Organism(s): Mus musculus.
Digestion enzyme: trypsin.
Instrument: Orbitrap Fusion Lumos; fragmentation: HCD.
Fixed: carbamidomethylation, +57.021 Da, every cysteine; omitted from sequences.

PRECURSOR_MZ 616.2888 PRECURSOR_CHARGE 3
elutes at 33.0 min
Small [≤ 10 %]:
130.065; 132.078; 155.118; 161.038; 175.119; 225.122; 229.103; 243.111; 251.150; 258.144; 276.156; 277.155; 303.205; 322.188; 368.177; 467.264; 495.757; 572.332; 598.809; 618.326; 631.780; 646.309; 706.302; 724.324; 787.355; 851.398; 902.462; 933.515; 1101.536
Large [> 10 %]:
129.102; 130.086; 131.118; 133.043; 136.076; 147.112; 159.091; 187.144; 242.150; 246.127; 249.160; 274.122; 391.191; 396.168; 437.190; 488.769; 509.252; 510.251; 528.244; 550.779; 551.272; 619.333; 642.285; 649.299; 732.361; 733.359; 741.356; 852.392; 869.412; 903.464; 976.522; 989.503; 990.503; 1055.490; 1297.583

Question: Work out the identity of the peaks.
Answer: 129.10 y1-H2O, 130.09 y1-NH3, 133.04 a1, 136.08 Imm-Y, 147.11 y1, 159.09 Imm-W, 243.11 int. NQ, 246.13 a2, 249.16 int. IY-CO, 258.14 y2-H2O, 274.12 b2, 276.16 y2, 277.16 int. IY, 437.19 b3, 528.24 y4, 642.29 y5, 646.31 b5-H2O, 649.30 y10 2+, 724.32 y6-NH3, 741.36 y6, 851.40 y7-H2O, 852.39 y7-NH3, 869.41 y7, 1055.49 y8, 1297.58 y10

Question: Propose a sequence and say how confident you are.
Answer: {"CIYINQWQVNHDEK": "99%"}
Probable co-eluting peptide: LQSGICHLFR, charge 2, m/z 615.82; its peaks: 175.12 y1, 242.15 b2, 322.19 y2, 572.33 y4, 732.36 y5, 902.46 y7, 989.50 y8